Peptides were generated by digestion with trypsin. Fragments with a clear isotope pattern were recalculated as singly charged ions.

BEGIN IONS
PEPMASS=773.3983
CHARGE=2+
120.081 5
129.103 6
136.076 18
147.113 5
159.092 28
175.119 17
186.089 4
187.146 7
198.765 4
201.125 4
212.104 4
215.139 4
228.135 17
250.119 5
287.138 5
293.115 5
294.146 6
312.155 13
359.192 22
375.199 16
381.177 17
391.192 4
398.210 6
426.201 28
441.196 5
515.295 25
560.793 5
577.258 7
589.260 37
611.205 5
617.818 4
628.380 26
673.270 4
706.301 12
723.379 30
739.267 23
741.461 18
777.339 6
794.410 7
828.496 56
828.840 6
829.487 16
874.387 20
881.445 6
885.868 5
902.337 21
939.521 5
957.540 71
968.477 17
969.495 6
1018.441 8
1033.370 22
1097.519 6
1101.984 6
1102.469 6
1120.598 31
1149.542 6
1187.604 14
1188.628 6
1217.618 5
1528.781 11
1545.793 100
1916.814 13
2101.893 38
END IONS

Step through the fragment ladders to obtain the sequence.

A precursor at m/z 773.3983 with charge 2+ means a neutral mass of 1544.782 Da.

y ions, from the C-terminus, starting at water plus a proton (19.018):
y1 147.113: +128.095 = K
y3 359.192: +212.079 = a gap consistent with D + P
y4 515.295: +156.103 = R
y5 628.380: +113.085 = L/I
y6 741.461: +113.081 = L/I
y7 828.496: +87.035 = S
y8 957.540: +129.044 = E
y9 1120.598: +163.058 = Y
Subtracting the last y ion from MH+: 425.19 = a stretch that the mass alone does not identify

b series, N-terminal residue first, counted from a proton (1.007):
b? 312.155: +311.148 = a stretch that the mass alone does not identify
b? 426.201: +114.046 = N
b? 589.260: +163.059 = Y
b? 1187.604: +598.344 = a stretch that the mass alone does not identify
From the final b ion to the full peptide (MH+, water subtracted): 340.17 = a stretch that the mass alone does not identify

Reading, N- to C-terminus: [gap 311.148]NYESLLR[gap 212.079]K (unresolved stretches are given as masses). Each L may be isoleucine.

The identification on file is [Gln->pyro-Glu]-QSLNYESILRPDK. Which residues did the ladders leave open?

311.148 Da is [Gln->pyro-Glu]-QSL, whose residues add up to 311.148.
212.079 Da is PD, whose residues add up to 212.080.
Whole peptide: calculated 1544.783 Da, measured 1544.782.

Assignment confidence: confident
Explained peaks:
- 1545.79: precursor
- 957.54: y(8)
- 828.50: y(7)
- 589.26: b(5)
- 1120.60: y(9)
- 426.20: b(4)
- 628.38: y(5)
- 515.30: y(4)
- 359.19: y(3)
- 741.46: y(6)
- 136.08: Imm-Y
- 228.14: internal LN
- 1187.60: b(10)
- 312.16: b(3)
- 294.15: b(3)-H2O
- 129.10: y(1)-H2O
- 147.11: y(1)
- 293.12: internal YE
- 1217.62: y(10)-NH3
- 939.52: y(8)-H2O
- 617.82: y(10)^2
- 201.13: internal SL